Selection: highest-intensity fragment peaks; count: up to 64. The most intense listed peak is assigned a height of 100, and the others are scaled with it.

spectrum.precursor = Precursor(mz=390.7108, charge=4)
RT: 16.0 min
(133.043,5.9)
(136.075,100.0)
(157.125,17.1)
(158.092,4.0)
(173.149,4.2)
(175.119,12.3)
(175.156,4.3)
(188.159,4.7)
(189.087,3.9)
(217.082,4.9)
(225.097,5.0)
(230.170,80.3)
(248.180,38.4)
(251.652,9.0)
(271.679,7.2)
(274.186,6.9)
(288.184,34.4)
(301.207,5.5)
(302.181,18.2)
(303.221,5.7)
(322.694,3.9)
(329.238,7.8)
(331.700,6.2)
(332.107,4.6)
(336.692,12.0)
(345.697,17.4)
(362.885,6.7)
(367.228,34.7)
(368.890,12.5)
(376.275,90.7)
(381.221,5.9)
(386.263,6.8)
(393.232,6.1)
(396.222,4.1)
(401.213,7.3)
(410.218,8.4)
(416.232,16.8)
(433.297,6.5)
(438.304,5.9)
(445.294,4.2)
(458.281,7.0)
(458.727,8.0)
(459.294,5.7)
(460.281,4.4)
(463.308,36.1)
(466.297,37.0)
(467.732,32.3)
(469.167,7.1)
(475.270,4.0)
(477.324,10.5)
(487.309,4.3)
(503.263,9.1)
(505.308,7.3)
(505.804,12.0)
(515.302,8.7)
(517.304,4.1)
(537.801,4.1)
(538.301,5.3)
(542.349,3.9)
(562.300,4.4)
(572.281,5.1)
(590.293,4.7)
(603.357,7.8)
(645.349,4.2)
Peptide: (+229.16)-HVHSEDYSK(+229.16)
Certainty: 99%
Theoretical neutral mass: 1558.8146 Da
Error: -0.3 ppm
Intensity explained: 60%
Backbone bonds with an ion: 8 of 8
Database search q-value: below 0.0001
From protein: CD82 antigen (CD82, P27701)
Position in protein: 255-263
Measured neutral mass: 1558.814 Da
Matched peaks:
| m/z | ion |
|---|---|
| 136.08 | Imm-Y |
| 376.28 | y1 |
| 230.17 | tag ion |
| 466.30 | b2 |
| 463.31 | y2 |
| 367.23 | b1 |
| 467.73 | b6²⁺ |
| 302.18 | b3²⁺ |
| 345.70 | b4²⁺ |
| 336.69 | b4-H2O²⁺ |
| 410.22 | b5²⁺ |
| 458.73 | b6-H2O²⁺ |
| 603.36 | b3 |
| 401.21 | b5-H2O²⁺ |
| 469.17 | int(HSED) |
| 438.30 | a2 |
| 225.10 | int(HS) |
| 217.08 | int(SE) |
| 332.11 | int(SED) |
| 445.29 | y2-H2O |
| 189.09 | int(SE-CO) |

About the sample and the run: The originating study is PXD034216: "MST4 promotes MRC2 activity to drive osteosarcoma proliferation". Sample source (organism): Homo sapiens. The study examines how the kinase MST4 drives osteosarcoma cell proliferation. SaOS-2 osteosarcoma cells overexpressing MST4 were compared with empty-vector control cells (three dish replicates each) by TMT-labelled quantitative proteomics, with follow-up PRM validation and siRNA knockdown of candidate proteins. Enzyme: trypsin. Measured on Orbitrap Fusion (HCD).